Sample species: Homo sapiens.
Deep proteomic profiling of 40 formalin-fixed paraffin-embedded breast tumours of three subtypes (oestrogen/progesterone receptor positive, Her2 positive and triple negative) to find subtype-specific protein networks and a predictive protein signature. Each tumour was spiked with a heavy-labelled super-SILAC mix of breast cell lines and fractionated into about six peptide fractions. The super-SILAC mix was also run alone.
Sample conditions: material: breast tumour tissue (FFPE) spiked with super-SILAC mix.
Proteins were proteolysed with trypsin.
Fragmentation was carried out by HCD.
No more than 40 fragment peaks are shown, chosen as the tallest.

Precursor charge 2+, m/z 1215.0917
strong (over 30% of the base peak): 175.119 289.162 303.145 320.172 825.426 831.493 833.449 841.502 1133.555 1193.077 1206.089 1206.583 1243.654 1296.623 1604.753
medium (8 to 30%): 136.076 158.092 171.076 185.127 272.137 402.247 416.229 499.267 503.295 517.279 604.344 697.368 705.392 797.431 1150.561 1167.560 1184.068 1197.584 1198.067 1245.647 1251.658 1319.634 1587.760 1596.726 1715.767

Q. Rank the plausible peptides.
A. YRITYQPSTGEGNEQTTTIGGR [near certain]

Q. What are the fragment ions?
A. precursor-NH3²⁺ = 1206.58, b6 = 825.43, b2-NH3 = 303.15, y16 = 1604.75, y1 = 175.12, precursor-H2O²⁺ = 1206.09, y11 = 1133.56, y8 = 833.45, b11 = 1296.62, b2 = 320.17, y3 = 289.16, imm Y = 136.08, a6 = 797.43, b5 = 697.37, b3-NH3 = 416.23, b14 = 1596.73, b4-NH3 = 517.28, y4 = 402.25, y5 = 503.30, y1-NH3 = 158.09, y6 = 604.34, y3-NH3 = 272.14, y7 = 705.39, b10-NH3 = 1150.56

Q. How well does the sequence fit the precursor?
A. Error +2.9 ppm vs. calculated m/z 1215.0882.

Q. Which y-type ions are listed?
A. y1, y3, y4, y5, y6, y7, y8, y11 and y16.

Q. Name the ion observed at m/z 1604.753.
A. m/z 1604.753 corresponds to y16, i.e. the last 16 residues (PSTGEGNEQTTTIGGR), charge 1+.

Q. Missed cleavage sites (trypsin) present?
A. The chain stayed uncut after R2, which makes 1.